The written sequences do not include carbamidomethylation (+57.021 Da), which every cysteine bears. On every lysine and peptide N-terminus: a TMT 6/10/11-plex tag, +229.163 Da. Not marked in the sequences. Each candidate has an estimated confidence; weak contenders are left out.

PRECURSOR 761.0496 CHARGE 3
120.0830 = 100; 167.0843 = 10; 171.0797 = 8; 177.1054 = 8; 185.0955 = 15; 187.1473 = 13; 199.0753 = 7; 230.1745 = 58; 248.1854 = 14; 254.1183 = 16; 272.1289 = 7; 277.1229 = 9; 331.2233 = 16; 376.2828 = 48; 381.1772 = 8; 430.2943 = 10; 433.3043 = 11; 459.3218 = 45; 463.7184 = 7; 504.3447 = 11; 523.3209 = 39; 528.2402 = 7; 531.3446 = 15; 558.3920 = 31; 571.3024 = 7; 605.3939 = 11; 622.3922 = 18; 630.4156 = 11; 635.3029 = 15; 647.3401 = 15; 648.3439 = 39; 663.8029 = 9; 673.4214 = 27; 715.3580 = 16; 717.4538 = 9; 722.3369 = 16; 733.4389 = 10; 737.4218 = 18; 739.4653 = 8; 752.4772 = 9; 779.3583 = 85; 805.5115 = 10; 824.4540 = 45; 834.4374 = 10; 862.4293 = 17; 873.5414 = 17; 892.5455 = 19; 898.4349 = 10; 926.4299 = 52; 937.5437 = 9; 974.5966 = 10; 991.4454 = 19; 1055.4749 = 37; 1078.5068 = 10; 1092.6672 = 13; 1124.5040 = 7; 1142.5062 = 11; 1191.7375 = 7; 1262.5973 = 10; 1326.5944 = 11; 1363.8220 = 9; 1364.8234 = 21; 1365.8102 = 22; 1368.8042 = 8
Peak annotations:
  120.08 imm F
  230.17 whole tag
  277.12 internal FE
  376.28 y1
  459.32 y2-CH4SO
  523.32 y2
  558.39 y3-CH4SO
  571.30 b3-CH4SO
  622.39 y3
  635.30 b3
  673.42 y4-CH4SO
  715.36 b5-CH4SO
  722.34 b4
  737.42 y4
  779.36 b5
  824.45 y5
  862.43 b6-CH4SO
  873.54 y6-CH4SO
  898.43 a6
  926.43 b6
  937.54 y6
  974.60 y7-CH4SO
  1055.47 b7
  1078.51 b8-CH4SO
  1124.50 b8-H2O
  1142.51 b8
  1326.59 b10-H2O
Peptide: M[+15.9949]EESGFESTTISDVM[+15.9949]K
Match confidence: 99%
Next best: none found
Modifications: oxidation on M1 and oxidation on M15; Calculated mass: 2280.0907 Da; Intensity explained: 63%; Bonds covered: 12 of 15; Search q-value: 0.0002; Neutral mass: 2280.127 Da
Probably mixed in: TVTVSSLTAGK, 2+, precursor 761.48. Ions: b2 430.29, y2 433.30, y3 504.34, b3 531.34, y4 605.39, b4 630.42, b5 717.45, y6 805.51, y7 892.55, y9 1092.67, y10 1191.74

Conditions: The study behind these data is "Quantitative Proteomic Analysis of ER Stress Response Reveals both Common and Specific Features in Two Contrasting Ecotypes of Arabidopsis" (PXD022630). The sample was taken from Arabidopsis thaliana. The study compares the proteome response to endoplasmic reticulum stress, induced by tunicamycin, in seedlings of two Arabidopsis ecotypes (Col and Ler) differing in stress sensitivity, with a bzip28 bzip60 double mutant in the Col background as a further control. Untreated and treated seedlings were analysed in three biological replicates using TMT isobaric labelling, so each run holds a mix of conditions. Whole 9-day-old seedlings treated 12 h with 5 µg/mL tunicamycin or untreated; urea lysis, TCA precipitation, trypsin digestion, TMT labelling, high-pH reverse-phase fractionation, nanoLC-MS/MS on Q Exactive Plus. Recorded for this sample: material: whole seedlings. The sample was digested using trypsin. Dissociation method: HCD.